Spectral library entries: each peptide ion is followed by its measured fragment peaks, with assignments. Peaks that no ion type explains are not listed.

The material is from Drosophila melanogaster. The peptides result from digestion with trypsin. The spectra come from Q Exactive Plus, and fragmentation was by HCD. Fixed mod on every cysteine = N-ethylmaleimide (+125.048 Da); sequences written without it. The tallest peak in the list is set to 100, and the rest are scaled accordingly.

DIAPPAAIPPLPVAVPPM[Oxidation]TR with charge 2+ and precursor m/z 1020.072
175.119 7 y1
201.124 5 a2
229.119 5 b2
266.150 11 internal-APP
300.155 4 b3
337.187 16 internal-APPA
397.209 3 b4
450.271 34 internal-PPAAI
547.287 3 b6-18
553.309 5 y5-64
565.299 10 b6
613.867 5 y12-64^2
617.308 22 y5
636.336 20 b7
645.866 43 y12^2
721.426 6 a8
749.420 43 b8
838.500 12 y17-64^2
870.499 56 y17^2
983.539 5 y9
1193.673 4 y11
1226.727 33 y12-64
1290.726 100 y12
1403.815 10 y13
1474.842 4 y14
1642.941 5 y16
Assignment confidence: high, 99%

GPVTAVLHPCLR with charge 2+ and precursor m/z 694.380
110.072 28 imm H
127.087 39 a2
155.082 89 b2
158.093 7 y1-17
169.134 16 internal-PV-28
173.092 9 internal-TA
175.119 36 y1
197.129 7 internal-PV
201.124 10 internal-VT
226.155 26 a3
236.140 7 b3-18
251.151 6 internal-LH
254.150 34 b3
272.160 11 internal-VTA
280.165 14 internal-PVT-18
288.204 7 y2
298.177 7 internal-PVT
327.204 10 a4
337.188 12 b4-18
355.197 21 b4
408.224 21 b5-18
426.236 21 b5
481.767 9 y7^2
497.309 12 a6
507.293 14 b6-18
517.285 12 y8^2
525.304 19 b6
567.809 50 y9^2
610.395 8 a7
613.313 100 y4
620.377 8 b7-18
638.389 9 b7
685.378 14 prec-18^2
747.454 9 a8
750.372 88 y5
775.447 25 b8
863.456 87 y6
962.525 61 y7
1033.563 49 y8
1134.610 58 y9
1233.684 11 y10
Assignment confidence: high, 99%

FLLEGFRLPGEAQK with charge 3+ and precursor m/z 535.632
120.081 91 imm F
127.087 4 internal-PG-28
129.102 17 y1-18
130.086 9 y1-17
147.113 12 y1
155.082 3 internal-PG
199.181 4 internal-LL-28
200.103 4 internal-AQ
215.139 7 internal-LE-28
227.176 4 internal-LL
233.165 72 a2
243.134 6 internal-LE
257.161 3 y2-18
258.145 8 y2-17
261.160 32 b2
275.171 3 y2
346.208 7 y3
551.804 29 y10^2
607.319 5 y11-18^2
607.814 2 y11-17^2
616.325 33 y11^2
629.328 9 y6
663.862 2 y12-18^2
664.355 7 y12-17^2
672.868 100 y12^2
729.410 24 y13^2
Assignment confidence: high, 99%